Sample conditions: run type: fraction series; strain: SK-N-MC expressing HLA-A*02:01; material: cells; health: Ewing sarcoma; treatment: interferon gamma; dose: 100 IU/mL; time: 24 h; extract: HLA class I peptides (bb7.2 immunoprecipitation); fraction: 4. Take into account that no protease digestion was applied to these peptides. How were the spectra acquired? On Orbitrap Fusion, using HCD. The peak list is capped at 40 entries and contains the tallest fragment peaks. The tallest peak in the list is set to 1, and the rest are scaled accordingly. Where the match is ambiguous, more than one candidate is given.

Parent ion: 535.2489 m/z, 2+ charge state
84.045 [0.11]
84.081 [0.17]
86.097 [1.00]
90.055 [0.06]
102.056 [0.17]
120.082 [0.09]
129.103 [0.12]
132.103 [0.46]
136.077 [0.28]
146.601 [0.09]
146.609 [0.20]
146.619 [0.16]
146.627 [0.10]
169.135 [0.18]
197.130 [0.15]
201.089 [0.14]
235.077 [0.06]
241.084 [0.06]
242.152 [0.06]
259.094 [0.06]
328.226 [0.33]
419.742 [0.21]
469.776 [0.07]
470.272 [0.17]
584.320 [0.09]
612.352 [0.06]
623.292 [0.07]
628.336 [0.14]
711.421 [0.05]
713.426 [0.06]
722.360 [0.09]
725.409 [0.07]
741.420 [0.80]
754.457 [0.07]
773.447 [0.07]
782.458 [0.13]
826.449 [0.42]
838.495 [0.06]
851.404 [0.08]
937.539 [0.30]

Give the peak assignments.
* 90.06 = y1
* 235.08 = b2
* 623.29 = b6
* 722.36 = b7
* 851.40 = b8
* 201.09 = y2-H2O
* 242.15 = internal-LGA
* 84.05 = imm. E-H2O
* 86.10 = imm. L/I
* 102.06 = imm. E
* 120.08 = imm. F

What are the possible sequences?
SM[Oxidation]FLGAVEEA, probability 0.99

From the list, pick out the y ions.
y1.

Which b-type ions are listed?
b2, b6, b7 and b8.

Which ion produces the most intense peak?
You are looking at imm. L/I at m/z 86.097, which corresponds to the immonium ion of leucine or isoleucine.

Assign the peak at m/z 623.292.
Assignment for m/z 623.292: b6, i.e. the first 6 residues (SMFLGA), charge 1+.